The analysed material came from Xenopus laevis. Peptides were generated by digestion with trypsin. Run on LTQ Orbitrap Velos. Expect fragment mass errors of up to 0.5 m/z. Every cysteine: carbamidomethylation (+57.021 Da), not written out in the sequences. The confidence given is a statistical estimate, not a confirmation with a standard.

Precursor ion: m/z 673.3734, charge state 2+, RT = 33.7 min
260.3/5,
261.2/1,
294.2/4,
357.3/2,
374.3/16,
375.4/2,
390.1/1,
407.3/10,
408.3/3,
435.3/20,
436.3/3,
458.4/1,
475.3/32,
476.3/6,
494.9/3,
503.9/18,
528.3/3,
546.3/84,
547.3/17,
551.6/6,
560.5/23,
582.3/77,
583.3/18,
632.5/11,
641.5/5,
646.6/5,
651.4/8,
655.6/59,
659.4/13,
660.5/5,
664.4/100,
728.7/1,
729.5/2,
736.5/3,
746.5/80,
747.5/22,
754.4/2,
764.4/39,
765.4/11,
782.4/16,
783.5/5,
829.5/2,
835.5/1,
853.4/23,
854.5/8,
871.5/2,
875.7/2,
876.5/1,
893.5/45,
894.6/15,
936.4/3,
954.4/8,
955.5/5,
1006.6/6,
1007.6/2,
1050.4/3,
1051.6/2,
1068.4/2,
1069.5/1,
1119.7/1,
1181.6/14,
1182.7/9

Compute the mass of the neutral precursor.
Result 1344.732 Da; calc: (m/z − 1.00728) × 2.

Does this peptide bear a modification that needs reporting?
Yes, as follows: oxidation on M5.

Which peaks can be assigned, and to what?
260.3 -> y2 +LK; 374.3 -> y3 +N; 475.3 -> y4 +T; 546.3 -> y5 +A; 659.4 -> y6 +I; 746.5 -> y7 +S; 893.5 -> y8 +M(+15.99); 1006.6 -> y9 +L; 503.9 -> y9^2+; 560.5 -> y10^2+ +L; 871.5 -> b8; 357.3 -> y3-NH3; 528.3 -> y5-H2O; 641.5 -> y6-H2O; 494.9 -> y9-H2O^2+; 435.3 -> b4-H2O; 582.3 -> b5-H2O; 782.4 -> b7-H2O; 853.4 -> b8-H2O; 954.4 -> b9-H2O; 1181.6 -> b11-H2O; 664.4 -> precursor-H2O^2+; 375.4 -> y3 M+1; 436.3 -> b4-H2O M+1; 476.3 -> y4 M+1; 547.3 -> y5 M+1; 583.3 -> b5-H2O M+1; 660.5 -> y6 M+1; 747.5 -> y7 M+1; 783.5 -> b7-H2O M+1; 854.5 -> b8-H2O M+1; 894.6 -> y8 M+1; 1007.6 -> y9 M+1

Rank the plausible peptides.
EPLLM(+15.99)SIATNLK
Posterior probability: 99%

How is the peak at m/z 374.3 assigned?
The ion at m/z 374.3 is y3, corresponding to the last 3 residues (NLK), charge 1+.

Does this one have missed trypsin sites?
No, none.